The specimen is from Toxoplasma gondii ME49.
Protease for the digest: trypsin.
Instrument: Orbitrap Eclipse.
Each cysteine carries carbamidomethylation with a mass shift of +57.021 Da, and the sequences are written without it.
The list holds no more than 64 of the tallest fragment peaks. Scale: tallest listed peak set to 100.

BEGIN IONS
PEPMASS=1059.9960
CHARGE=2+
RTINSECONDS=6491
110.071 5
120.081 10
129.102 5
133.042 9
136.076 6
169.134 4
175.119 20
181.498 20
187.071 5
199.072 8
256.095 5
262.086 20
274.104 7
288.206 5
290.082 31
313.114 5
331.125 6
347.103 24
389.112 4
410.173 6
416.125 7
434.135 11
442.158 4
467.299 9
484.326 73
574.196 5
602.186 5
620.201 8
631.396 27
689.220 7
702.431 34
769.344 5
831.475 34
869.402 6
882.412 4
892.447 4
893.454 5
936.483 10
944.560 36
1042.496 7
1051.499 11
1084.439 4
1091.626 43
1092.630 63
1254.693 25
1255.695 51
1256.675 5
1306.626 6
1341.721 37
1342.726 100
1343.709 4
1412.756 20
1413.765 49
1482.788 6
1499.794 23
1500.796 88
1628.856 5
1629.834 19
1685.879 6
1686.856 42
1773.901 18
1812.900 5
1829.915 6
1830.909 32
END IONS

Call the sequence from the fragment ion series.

The neutral mass of the precursor (m/z 1059.9960, 2+) is 2117.977 Da.

y series, reading in from the C-terminus, initial value water plus a proton (19.018):
y1 175.119: +156.101 = R
y2 288.206: +113.087 = L/I
y4 484.326: +196.120 = a gap, perhaps P + V
y5 631.396: +147.070 = F
y6 702.431: +71.035 = A
y7 831.475: +129.044 = E
y8 944.560: +113.085 = L/I
y9 1091.626: +147.066 = F
y10 1254.693: +163.067 = Y
y11 1341.721: +87.028 = S
y12 1412.756: +71.035 = A
y13 1499.794: +87.038 = S
y? 1829.915: +330.121 = an open gap
The last y ion falls 289.07 short of MH+, which corresponds to a gap, perhaps C(+57.02) + E

b series, read from the N-terminus, beginning at a proton (1.007):
b2 290.082: +289.075 = a gap, perhaps C(+57.02) + E
b3 347.103: +57.021 = G
b4 434.135: +87.032 = S
b? 620.201: +186.066 = a gap, perhaps W, or A + D, or E + G

Combined: [289.075]GS[186.066]SASYFLEAF[196.120]LR. These steps give only the mass of each gap. I and L are not distinguished.

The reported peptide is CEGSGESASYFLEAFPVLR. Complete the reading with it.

289.075: C[Carbamidomethyl]E, 289.073 by calculation
186.066: GE, 186.064 by calculation
196.120: PV, 196.121 by calculation
The whole peptide comes to 2117.973 Da, against 2117.977 measured.

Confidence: 0.99
Assignments: {"484.326": "y4", "1091.626": "y9", "1341.721": "y11", "944.560": "y8", "702.431": "y6", "831.475": "y7", "290.082": "b2", "631.396": "y5", "1254.693": "y10", "347.103": "b3", "1499.794": "y13", "262.086": "a2", "175.119": "y1", "1412.756": "y12", "434.135": "b4", "120.081": "immonium F", "133.042": "a1", "467.299": "y4-NH3", "620.201": "b6", "416.125": "b4-H2O", "689.220": "b7-H2O", "274.104": "internal EGS", "331.125": "internal EGSG", "136.076": "immonium Y", "1829.915": "y17", "288.206": "y2", "1812.900": "y17-NH3", "256.095": "internal EGS-H2O", "187.071": "internal EG", "602.186": "b6-H2O"}